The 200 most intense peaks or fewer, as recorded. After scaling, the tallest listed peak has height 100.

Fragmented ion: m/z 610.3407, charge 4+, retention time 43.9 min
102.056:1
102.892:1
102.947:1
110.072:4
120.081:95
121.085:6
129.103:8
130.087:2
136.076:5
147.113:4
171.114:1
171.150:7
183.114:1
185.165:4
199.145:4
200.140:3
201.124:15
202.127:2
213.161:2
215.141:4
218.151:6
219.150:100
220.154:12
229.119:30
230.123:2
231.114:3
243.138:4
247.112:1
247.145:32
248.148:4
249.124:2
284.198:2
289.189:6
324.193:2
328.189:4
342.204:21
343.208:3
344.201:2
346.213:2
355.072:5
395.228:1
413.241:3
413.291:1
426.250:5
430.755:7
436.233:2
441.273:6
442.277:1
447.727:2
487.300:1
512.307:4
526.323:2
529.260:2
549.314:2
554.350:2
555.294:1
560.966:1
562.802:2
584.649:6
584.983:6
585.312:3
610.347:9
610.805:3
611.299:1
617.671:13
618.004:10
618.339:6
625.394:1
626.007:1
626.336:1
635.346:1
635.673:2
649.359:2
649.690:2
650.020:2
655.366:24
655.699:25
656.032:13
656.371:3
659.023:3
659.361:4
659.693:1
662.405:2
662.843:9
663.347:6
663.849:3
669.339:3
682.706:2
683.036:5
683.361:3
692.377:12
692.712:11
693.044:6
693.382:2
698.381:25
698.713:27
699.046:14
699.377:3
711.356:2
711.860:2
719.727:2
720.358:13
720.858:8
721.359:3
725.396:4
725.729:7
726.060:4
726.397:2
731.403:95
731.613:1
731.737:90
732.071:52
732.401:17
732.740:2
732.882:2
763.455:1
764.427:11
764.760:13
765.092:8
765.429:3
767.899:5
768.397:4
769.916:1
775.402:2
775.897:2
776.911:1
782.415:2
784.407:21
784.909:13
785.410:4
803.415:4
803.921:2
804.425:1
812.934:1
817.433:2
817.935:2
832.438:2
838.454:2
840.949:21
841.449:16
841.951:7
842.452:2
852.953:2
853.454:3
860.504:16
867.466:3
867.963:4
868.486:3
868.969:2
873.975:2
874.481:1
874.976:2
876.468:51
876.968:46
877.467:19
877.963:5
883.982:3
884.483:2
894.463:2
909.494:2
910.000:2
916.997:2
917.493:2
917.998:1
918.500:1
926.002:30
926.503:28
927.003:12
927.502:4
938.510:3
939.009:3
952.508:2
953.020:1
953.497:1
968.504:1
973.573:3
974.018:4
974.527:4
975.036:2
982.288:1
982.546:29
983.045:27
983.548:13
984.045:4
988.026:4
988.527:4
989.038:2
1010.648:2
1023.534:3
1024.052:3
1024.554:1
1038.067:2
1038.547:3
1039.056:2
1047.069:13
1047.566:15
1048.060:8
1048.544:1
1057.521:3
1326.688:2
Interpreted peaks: 219.150 = a2, 120.081 = immonium F, 731.403 = y19(3+), 731.737 = y19(3+) 13C, 732.071 = y19(3+) 13C2, 876.468 = y15(2+), 876.968 = y15(2+) 13C, 247.145 = b2, 229.119 = int(VE), 926.002 = y16(2+), 982.546 = y17(2+), 926.503 = y16(2+) 13C, 983.045 = y17(2+) 13C, 698.713 = y18(3+) 13C, 655.699 = y17(3+) 13C, 698.381 = y18(3+), 655.366 = y17(3+), 784.407 = y13(2+), 840.949 = y14(2+), 342.204 = int(VEL), 877.467 = y15(2+) 13C2, 732.401 = y19(3+) 13C3, 841.449 = y14(2+) 13C, 1047.566 = y18(2+) 13C, 201.124 = y2-NH3, 699.046 = y18(3+) 13C2, 764.760 = y20(3+) 13C, 983.548 = y17(2+) 13C2, 656.032 = y17(3+) 13C2, 784.909 = y13(2+) 13C, 617.671 = y16(3+), 720.358 = y12(2+), 1047.069 = y18(2+), 927.003 = y16(2+) 13C2, 220.154 = a2 13C, 764.427 = y20(3+), 618.004 = y16(3+) 13C, 662.843 = y11(2+), 720.858 = y12(2+) 13C, 129.103 = y1-H2O, 1048.060 = y18(2+) 13C2, 765.092 = y20(3+) 13C2, 841.951 = y14(2+) 13C2, 171.150 = int(VV-CO), 121.085 = immonium F 13C, 584.983 = y15(3+) 13C, 218.151 = y2, 584.649 = y15(3+), 663.347 = y11(2+) 13C, 289.189 = y3, 618.339 = y16(3+) 13C2, 441.273 = int(VVEL), 426.250 = y4, 877.963 = y15(2+) 13C3, 984.045 = y17(2+) 13C3, 147.113 = y1, 867.963 = y15-NH3(2+), 927.502 = y16(2+) 13C3, 248.148 = b2 13C, 199.145 = int(VV), 785.410 = y13(2+) 13C2, 185.165 = int(LV-CO), 215.141 = int(EL-CO), 110.072 = immonium H, 328.189 = int(VVE), 243.138 = int(EL), 343.208 = int(VEL) 13C, 585.312 = y15(3+) 13C2, 1038.547 = y18-NH3(2+), 721.359 = y12(2+) 13C2, 867.466 = y15-H2O(2+), 699.377 = y18(3+) 13C3, 200.140 = y2-H2O, 413.241 = int(ELVA), 656.371 = y17(3+) 13C3, 663.849 = y11(2+) 13C2, 765.429 = y20(3+) 13C3, 669.339 = y6, 213.161 = int(LV), 1038.067 = y18-H2O(2+), 284.198 = int(LVA), 842.452 = y14(2+) 13C3, 549.314 = b10-NH3(2+), 711.356 = y12-H2O(2+), 230.123 = int(VE) 13C, 832.438 = y14-NH3(2+), 562.802 = y9(2+), 775.897 = y13-NH3(2+), 324.193 = int(VEL-H2O), 649.359 = b12-NH3(2+), 711.860 = y12-H2O(2+) 13C, 782.415 = y7, 346.213 = b3, 916.997 = y16-H2O(2+), 130.087 = y1-NH3, 775.402 = y13-H2O(2+), 1039.056 = y18-NH3(2+) 13C, 202.127 = y2-NH3 13C, 917.493 = y16-H2O(2+) 13C, 442.277 = int(VVEL) 13C, 918.500 = y16-H2O(2+) 13C3, 917.998 = y16-H2O(2+) 13C2, 560.966 = y14(3+), 968.504 = y8, 102.056 = immonium E, 171.114 = int(VA), 555.294 = y5
Interpretation: FVVELVALKDAERWLNEHAAK, probability 0.99
Mods: none; Calculated monoisotopic mass: 2437.3118 Da; Matched intensity: 84%; Bond coverage: 19 of 20; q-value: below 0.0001; Protein: AhpF family protein/thioredoxin reductase (DVU_0283, Q72FD1); Location: 312-332

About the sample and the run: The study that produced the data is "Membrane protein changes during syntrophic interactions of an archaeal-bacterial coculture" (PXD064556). Species in the dataset: Nitratidesulfovibrio vulgaris str. Hildenborough and Methanococcus maripaludis S2. Sample conditions: material: whole cells; medium: CCMA medium, anaerobic, 37 °C; time: stationary phase. The proteins were cleaved with trypsin. Acquisition: HCD on Orbitrap Exploris 480.